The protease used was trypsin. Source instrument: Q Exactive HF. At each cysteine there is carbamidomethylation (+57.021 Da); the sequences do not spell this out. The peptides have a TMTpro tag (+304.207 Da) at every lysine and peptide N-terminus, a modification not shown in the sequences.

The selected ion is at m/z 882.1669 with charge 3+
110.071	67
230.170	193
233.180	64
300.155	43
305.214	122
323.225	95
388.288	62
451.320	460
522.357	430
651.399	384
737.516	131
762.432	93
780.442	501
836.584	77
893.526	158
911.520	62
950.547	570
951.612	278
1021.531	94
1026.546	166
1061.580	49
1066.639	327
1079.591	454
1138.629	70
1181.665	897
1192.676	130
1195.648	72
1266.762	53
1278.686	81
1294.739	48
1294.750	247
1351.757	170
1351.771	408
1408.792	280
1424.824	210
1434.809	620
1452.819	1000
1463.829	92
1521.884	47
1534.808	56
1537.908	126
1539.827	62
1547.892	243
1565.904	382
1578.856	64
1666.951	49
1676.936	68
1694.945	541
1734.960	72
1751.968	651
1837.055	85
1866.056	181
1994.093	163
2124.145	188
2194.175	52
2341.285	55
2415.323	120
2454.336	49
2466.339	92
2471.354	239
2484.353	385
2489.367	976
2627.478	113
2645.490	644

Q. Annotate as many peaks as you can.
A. 451.320 [y1], 522.357 [y2], 651.399 [y3], 780.442 [y4], 893.526 [y5], 950.547 [y6], 1079.591 [y7], 1192.676 [y8], 1463.829 [y11], 1578.856 [y12], 737.516 [b1], 836.584 [b2], 951.612 [b3], 1066.639 [b4], 1181.665 [b5], 1294.750 [b6], 1351.771 [b7], 1452.819 [b8], 1565.904 [b9], 1694.945 [b10], 1751.968 [b11], 1994.093 [b13], 2194.175 [b15], 762.432 [y4-H2O], 1061.580 [y7-H2O], 1434.809 [b8-H2O], 1547.892 [b9-H2O], 1676.936 [b10-H2O], 1266.762 [a6], 1424.824 [a8], 1537.908 [a9], 1666.951 [a10], 300.155 [internal IEG], 305.214 [intact tag]

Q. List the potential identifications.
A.
* KVDDDLGTIEGLEEAK, 0.99

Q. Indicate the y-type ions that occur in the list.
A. y1, y2, y3, y4, y5, y6, y7, y8, y11 and y12.

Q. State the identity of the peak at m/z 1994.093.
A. That's b13 at m/z 1994.093, in other words the first 13 residues (KVDDDLGTIEGLE), charge 1+.

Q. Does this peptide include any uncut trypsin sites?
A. The chain stayed uncut after K1, which makes 1.